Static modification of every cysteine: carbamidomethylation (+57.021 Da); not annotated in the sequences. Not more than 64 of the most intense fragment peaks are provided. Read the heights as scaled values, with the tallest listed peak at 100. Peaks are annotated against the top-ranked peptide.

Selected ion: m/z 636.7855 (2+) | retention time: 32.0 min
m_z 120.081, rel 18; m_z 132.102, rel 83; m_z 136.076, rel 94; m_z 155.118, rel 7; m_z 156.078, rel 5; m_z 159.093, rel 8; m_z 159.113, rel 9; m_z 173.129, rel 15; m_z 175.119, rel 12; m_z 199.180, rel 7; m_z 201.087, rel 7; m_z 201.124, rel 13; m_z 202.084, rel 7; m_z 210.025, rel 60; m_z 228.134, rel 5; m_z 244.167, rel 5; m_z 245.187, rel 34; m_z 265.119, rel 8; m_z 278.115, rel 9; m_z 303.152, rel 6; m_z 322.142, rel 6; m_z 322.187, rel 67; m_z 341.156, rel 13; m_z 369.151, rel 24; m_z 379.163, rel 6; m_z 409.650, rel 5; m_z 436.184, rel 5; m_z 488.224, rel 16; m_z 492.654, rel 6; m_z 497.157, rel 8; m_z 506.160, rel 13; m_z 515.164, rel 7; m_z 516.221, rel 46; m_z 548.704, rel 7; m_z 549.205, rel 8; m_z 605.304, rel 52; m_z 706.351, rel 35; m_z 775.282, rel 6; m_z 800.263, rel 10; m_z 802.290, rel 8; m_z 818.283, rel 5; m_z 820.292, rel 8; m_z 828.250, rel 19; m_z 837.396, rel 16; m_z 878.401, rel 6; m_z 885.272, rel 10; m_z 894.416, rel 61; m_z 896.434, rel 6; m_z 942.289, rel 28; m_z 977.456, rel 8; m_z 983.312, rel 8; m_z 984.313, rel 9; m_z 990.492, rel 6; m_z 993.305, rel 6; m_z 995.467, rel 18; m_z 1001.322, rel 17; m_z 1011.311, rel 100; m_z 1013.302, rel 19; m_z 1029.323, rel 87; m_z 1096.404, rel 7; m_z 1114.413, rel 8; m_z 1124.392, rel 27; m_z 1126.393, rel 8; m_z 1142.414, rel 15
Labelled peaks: imm(F) at 120.081; imm(Y) at 136.076; y1 at 175.119; b3 at 278.115; int GYT at 322.142; y2 at 322.187; b4 at 379.163; b5 at 436.184; y5 at 605.304; y6 at 706.351; y7 at 837.396; y8 at 894.416; y9-H2O at 977.456; y9 at 995.467
Interpretation: GGYTGMTPADFR
Assignment confidence: 99%
PTMs: none; Calculated mass: 1271.5605 Da; Matched intensity: 32%; Bond coverage: 7 of 11; Precursor neutral mass: 1271.556 Da; Cleavage: one end was not made by the enzyme; Residues whose order the peaks leave open: G1-Y3, P8-D10

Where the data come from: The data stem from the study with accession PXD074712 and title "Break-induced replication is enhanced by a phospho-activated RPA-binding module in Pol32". Organisms in this study: Escherichia coli and Saccharomyces cerevisiae. The study asks whether the Pol32 subunit of DNA polymerase delta contains a phosphorylation-regulated RPA-binding module that promotes break-induced replication. Recombinant Trx-Pol32 RBM fusion protein, expressed in E. coli, was phosphorylated in vitro by different TAP-tagged yeast kinases. Phosphorylation sites were then mapped by mass spectrometry. Sample conditions: material: recombinant Trx-Pol32 RBM (aa 248-264) fusion protein expressed in E. coli; treatment: in vitro kinase reaction with TAP-tagged Cdc5. Peptides were generated by digestion with trypsin. Run on Orbitrap Exploris 480, fragmented with HCD.